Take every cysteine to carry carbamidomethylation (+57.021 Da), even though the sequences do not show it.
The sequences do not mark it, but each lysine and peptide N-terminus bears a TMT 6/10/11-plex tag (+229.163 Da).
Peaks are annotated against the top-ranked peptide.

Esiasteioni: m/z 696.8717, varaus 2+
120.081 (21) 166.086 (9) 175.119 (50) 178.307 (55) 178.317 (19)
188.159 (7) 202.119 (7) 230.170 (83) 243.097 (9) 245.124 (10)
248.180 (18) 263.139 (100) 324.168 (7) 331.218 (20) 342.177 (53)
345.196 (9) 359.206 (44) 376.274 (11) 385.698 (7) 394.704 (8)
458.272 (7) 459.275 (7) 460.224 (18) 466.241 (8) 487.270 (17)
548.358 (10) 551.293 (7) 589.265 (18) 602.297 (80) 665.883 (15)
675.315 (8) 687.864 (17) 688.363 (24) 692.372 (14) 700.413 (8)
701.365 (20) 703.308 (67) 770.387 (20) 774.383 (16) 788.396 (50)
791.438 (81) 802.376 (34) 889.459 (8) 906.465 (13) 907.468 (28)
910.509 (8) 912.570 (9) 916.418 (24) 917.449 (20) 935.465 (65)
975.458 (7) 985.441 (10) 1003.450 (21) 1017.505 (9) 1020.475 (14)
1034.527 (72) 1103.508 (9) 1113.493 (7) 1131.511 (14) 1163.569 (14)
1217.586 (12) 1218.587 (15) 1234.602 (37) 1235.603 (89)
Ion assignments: 120.081: immonium F; 175.119: y1; 230.170: whole tag; 245.124: y2-17; 331.218: a1; 342.177: y3-17; 458.272: y4; 459.275: a2; 487.270: b2; 602.297: b3; 687.864: prec-18^2+; 688.363: prec-18^2+ isotope; 692.372: y6; 701.365: b4; 770.387: b5-18; 788.396: b5; 791.438: y7; 906.465: y8; 907.468: a6; 917.449: b6-18; 935.465: b6; 1017.505: b7-17; 1034.527: b7
Shortlist: {"EQDVSFVPSR": "confident, 99%"}
Modified residues: only the fixed ones
Elemental formula: C58[13C]4H98N15[15N]O20
Theoretical neutral mass: 1391.7248 Da
Mass error: +2.9 ppm
Backbone bonds with an ion: 7 of 9
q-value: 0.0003
Neutral mass: 1391.729 Da
Order not fixed by the main ion series: E1-Q2, P8-S9

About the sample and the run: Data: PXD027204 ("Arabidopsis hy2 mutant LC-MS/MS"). Organism(s): Arabidopsis thaliana. Conditions of this sample: strain: Col-4; material: seedlings; genotype: wild type; medium: half-strength Murashige and Skoog, 1% sucrose, agar; fraction: 5. Digested with trypsin. Instrument: Orbitrap Fusion Lumos; fragmentation: HCD.